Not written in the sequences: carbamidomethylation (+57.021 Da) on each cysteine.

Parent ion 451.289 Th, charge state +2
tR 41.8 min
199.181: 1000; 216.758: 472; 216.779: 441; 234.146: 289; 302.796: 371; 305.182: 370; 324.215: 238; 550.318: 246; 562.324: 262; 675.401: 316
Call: ILITGVASK
Estimated probability: 99%
Could also be: none in contention
Theoretical neutral mass: 900.5644 Da | Bonds covered: 4 of 8 | Protein: Enoyl-[acyl-carrier-protein] reductase [NADH] (fabI, B4EWL3) | Location: 9-17 | Order not fixed by the main ion series: T4-V6, S8-K9
Assignments: 199.181 a2 | 234.146 y2 | 305.182 y3 | 562.324 y6 | 675.401 y7

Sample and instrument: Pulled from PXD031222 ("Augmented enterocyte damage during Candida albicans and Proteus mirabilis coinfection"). Species listed for the study: Candida albicans and Proteus mirabilis HI4320. Recorded for this sample: strain: HI4320; medium: KBM cell culture medium; treatment: none (unconditioned medium); time: 5 h. For digestion, trypsin was used. Spectrometer: Q Exactive HF.